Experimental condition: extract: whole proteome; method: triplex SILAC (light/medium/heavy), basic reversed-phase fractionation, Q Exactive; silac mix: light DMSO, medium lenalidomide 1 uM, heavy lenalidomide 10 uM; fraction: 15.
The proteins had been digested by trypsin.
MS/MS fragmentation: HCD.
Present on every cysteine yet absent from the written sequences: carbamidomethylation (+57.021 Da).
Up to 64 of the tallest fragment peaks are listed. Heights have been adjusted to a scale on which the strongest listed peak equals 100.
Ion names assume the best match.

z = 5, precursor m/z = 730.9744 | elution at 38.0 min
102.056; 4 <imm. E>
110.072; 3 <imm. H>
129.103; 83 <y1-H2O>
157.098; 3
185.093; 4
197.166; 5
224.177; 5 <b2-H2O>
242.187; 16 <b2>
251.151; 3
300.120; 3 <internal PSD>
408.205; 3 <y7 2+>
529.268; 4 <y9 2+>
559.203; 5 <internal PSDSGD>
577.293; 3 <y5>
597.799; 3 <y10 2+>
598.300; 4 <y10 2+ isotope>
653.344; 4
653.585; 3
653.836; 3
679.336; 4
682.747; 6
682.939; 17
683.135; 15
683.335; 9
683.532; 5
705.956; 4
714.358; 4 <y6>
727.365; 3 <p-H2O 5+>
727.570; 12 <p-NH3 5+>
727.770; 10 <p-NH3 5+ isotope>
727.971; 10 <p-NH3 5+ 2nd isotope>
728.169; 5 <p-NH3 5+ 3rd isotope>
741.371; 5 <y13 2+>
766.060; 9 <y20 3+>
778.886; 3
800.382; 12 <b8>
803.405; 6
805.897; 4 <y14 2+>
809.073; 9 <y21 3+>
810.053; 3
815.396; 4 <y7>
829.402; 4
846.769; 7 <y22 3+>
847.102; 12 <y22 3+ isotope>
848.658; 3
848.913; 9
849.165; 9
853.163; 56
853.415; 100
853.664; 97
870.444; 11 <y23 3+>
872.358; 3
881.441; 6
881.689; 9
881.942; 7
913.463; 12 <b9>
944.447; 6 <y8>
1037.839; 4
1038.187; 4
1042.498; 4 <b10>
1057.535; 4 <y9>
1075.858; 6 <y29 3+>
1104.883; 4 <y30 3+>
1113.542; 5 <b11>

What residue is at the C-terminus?
K (lysine).

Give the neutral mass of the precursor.
It is 3649.836 Da, since (m/z − 1.00728) × 5 gives that value.

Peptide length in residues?
Number of residues: 33.

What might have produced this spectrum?
KLPSDSGDLEALEGKDKEKESTVHIETHQNTSK
Certainty: 99%

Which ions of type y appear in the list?
y5, y6, y7, y8, y9, y10, y13, y14, y20, y21, y22, y23, y29 and y30.

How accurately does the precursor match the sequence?
We calculate m/z 730.9687, so the error is +7.8 ppm.

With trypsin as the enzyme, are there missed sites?
Yes, 4; the enzyme did not cut after K1, K15, K17 and K19.